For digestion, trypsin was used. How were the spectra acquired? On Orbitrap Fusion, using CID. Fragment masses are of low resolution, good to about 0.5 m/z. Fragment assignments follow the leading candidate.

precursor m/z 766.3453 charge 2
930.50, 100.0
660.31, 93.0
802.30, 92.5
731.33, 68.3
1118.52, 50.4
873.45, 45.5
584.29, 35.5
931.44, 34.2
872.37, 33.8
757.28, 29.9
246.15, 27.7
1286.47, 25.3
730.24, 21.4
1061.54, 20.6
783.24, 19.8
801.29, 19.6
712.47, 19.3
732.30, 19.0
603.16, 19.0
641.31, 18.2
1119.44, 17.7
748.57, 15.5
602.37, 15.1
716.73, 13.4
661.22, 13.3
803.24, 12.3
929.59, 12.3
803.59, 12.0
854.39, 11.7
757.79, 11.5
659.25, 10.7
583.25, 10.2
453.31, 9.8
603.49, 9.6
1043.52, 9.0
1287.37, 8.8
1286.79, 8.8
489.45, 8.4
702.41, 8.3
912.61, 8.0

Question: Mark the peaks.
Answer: 246.15 y2 +AR, 489.45 y5 +GAD, 603.16 y7 +GG, 660.31 y8 +G, 731.33 y9 +A, 802.30 y10 +A, 873.45 y11 +A, 930.50 y12 +G, 1061.54 y13 +M, 1118.52 y14 +G, 716.73 y18++, 602.37 b7, 659.25 b8 +G, 730.24 b9 +A, 801.29 b10 +A, 872.37 b11 +A, 929.59 b12 +G, 1043.52 b14 +GG, 1286.47 b17 +GAD, 912.61 y12-H2O, 453.31 b6-H2O, 584.29 b7-H2O, 641.31 b8-H2O, 783.24 b10-H2O, 854.39 b11-H2O, 757.28 precursor-H2O++, 661.22 y8 M+1, 732.30 y9 M+1, 803.24 y10 M+1, 931.44 y12 M+1, 1119.44 y14 M+1

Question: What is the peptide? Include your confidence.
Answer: VGEGAGMGAAAGGGGADAR
ID confidence: 0.99

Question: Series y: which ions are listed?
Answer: y2, y5, y7, y8, y9, y10, y11, y12, y13, y14 and y18.

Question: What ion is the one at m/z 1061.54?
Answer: The ion y13 accounts for m/z 1061.54: the last 13 residues (MGAAAGGGGADAR), charge 1+.

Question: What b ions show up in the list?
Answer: b7, b8, b9, b10, b11, b12, b14 and b17.